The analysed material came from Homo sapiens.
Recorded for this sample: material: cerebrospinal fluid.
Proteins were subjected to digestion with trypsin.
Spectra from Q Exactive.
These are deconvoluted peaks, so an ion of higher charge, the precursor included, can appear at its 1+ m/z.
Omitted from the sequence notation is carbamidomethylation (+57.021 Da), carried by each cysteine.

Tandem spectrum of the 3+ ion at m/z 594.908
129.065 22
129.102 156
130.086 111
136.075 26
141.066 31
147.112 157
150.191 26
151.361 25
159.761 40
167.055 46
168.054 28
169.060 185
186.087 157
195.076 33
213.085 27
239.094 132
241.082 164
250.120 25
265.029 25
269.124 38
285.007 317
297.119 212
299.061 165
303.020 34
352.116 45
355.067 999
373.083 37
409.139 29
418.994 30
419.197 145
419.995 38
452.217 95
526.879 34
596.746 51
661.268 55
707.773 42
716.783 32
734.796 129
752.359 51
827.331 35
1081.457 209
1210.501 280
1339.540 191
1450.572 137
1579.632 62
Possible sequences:
  EGQEEEEDNRDSSMK (high)
Modified residues: none; Molecular formula: C67H107N21O34S; Explained intensity: 47%; Bond coverage: 8 of 14; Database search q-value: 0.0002; Source protein: Chromogranin-A (CHGA, P10645); Protein positions: 359-373; Specificity: one end was not made by the enzyme
Explained peaks: y1-H2O (129.102), y1-NH3 (130.086), y1 (147.112), b2-H2O (169.060), GQ internal (186.087), b3-H2O (297.119), y7^2+ (419.197), y4 (452.217), y10-H2O^2+ (596.746), y11-H2O^2+ (661.268), y12^2+ (734.796), y14^2+ (827.331), y9 (1081.457), y10 (1210.501), y11 (1339.540), y12-H2O (1450.572)